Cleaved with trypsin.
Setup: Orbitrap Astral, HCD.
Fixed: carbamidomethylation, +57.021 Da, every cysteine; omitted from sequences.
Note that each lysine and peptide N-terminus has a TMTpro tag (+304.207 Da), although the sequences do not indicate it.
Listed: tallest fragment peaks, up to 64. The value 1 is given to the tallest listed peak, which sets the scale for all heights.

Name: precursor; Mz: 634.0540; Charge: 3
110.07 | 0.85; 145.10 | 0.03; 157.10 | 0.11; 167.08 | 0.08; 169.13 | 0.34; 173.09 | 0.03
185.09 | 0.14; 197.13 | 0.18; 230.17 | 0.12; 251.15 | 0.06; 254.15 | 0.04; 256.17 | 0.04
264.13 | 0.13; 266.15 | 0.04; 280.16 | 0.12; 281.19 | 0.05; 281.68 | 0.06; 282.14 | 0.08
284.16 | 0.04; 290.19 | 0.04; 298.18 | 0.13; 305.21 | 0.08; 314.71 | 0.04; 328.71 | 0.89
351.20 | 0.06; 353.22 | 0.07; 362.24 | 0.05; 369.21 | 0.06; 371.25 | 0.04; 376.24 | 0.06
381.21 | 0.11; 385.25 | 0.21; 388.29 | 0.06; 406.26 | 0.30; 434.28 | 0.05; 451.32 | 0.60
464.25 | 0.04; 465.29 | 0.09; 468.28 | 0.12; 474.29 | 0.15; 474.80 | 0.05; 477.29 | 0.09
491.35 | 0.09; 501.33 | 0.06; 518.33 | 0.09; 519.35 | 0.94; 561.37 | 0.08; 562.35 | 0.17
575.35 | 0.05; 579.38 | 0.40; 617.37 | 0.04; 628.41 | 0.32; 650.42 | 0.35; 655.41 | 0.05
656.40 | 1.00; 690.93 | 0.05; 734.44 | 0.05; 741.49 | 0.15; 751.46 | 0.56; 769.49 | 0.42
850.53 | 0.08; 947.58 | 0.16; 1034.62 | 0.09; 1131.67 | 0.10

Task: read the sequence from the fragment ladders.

The precursor has m/z 634.0540 and charge 3+, which gives a neutral mass of 1899.140 Da.

Take water plus a proton (19.018) as the start and read the y series from the C-terminus:
y1 451.32: +432.30 = K(+304.21)
y2 579.38: +128.06 = Q
y3 650.42: +71.04 = A
y4 751.46: +101.04 = T
y5 850.53: +99.07 = V
y6 947.58: +97.05 = P
y7 1034.62: +87.04 = S
y8 1131.67: +97.05 = P
Last y ion to whole peptide (MH+): 768.48 = residues left unassigned

Reading the b ions from the N-terminus, with a proton (1.007) as the start:
b1 406.26: +405.25 = T with the terminal +304.21
b2 519.35: +113.09 = L/I
b3 656.40: +137.05 = H
b4 769.49: +113.09 = L/I

With a calculated mass of 1899.144 Da, TIHLPSPVTAQK is the matched peptide. Telling L from I takes more than these masses.

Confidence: near certain, 99%
Annotated peaks: 451.32: y1, 579.38: y2, 290.19: y2^2, 650.42: y3, 751.46: y4, 376.24: y4^2, 850.53: y5, 947.58: y6, 474.29: y6^2, 1034.62: y7, 1131.67: y8, 406.26: b1, 519.35: b2, 656.40: b3, 328.71: b3^2, 769.49: b4, 385.25: b4^2, 477.29: b6^2, 575.35: b8^2, 561.37: y2-H2O, 562.35: y2-NH3, 281.68: y2-NH3^2, 734.44: y4-NH3, 465.29: y6-H2O^2, 501.33: b2-H2O, 468.28: b6-H2O^2, 491.35: a2, 628.41: a3, 741.49: a4, 145.10: int TA-CO, 157.10: int PS-CO, 167.08: int PS-H2O, 169.13: int PV-CO, 173.09: int TA, 185.09: int PS, 197.13: int PV, 251.15: int IH, 264.13: int PSP-H2O, 266.15: int SPV-H2O, 280.16: int LPS-H2O, 282.14: int PSP, 284.16: int SPV, 298.18: int LPS, 369.21: int PVTA, 381.21: int PSPV, 110.07: immonium H, 305.21: intact tag